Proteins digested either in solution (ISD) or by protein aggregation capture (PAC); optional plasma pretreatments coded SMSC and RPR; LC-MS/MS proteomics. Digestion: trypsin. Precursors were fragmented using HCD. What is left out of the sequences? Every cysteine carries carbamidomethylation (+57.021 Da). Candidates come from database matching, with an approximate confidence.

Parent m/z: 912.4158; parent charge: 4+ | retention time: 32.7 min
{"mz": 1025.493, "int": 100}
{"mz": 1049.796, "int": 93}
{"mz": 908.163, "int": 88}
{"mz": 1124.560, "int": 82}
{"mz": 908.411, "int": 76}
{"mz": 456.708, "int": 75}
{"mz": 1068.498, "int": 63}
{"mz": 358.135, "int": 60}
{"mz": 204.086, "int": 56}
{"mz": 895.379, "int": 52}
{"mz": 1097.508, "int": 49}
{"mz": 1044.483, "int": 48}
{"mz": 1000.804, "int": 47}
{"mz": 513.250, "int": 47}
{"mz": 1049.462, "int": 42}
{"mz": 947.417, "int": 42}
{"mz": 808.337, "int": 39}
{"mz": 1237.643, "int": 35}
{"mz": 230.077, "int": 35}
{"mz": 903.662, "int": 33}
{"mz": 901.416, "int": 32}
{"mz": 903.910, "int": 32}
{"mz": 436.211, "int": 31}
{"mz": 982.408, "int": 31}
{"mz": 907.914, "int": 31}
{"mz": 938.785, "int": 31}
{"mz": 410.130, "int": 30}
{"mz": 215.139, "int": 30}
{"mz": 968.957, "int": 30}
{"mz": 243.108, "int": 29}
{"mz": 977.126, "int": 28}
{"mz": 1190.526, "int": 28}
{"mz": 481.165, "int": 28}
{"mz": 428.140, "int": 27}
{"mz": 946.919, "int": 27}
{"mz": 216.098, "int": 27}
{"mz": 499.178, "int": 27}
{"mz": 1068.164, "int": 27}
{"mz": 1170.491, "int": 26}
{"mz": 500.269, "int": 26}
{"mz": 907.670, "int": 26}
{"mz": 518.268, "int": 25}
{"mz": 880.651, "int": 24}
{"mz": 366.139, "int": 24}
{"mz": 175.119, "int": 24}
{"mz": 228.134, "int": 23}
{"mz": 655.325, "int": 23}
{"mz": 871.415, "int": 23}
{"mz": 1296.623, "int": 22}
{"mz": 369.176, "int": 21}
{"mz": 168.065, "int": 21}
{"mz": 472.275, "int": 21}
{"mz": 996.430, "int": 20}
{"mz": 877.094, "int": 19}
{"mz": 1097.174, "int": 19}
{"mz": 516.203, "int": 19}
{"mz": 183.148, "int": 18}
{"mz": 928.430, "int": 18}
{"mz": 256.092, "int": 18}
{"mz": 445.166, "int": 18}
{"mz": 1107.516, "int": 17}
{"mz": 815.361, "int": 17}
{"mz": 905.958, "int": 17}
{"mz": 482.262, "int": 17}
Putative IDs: {"AGNDSAMADGEGYRNPTEVQMSQLVLPCHTNQR": "99%"}
Modified residues: only the fixed ones | Bonds covered: 16 of 32 | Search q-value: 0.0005 | Observed mass: 3645.634 Da
Marked peaks: 175.119 (y1), 518.268 (y4), 655.325 (y5), 815.361 (y6), 456.708 (y7++), 1025.493 (y8), 513.250 (y8++), 1124.560 (y9), 1237.643 (y10), 905.958 (y15++), 938.785 (y24+++), 977.126 (y25+++), 1000.804 (y26+++), 1044.483 (y27+++), 1068.164 (y28+++), 1097.174 (y29+++), 243.108 (b3), 358.135 (b4), 445.166 (b5), 516.203 (b6), 895.379 (y7-NH3), 428.140 (b5-NH3), 499.178 (b6-NH3), 907.914 (prec-H2O++++), 908.163 (prec-NH3++++), 216.098 (SQ internal), 228.134 (VQ internal), 230.077 (ND internal), 908.411 (prec-NH3++++ isotope), 1068.498 (y28+++ isotope), 1097.508 (y29+++ isotope)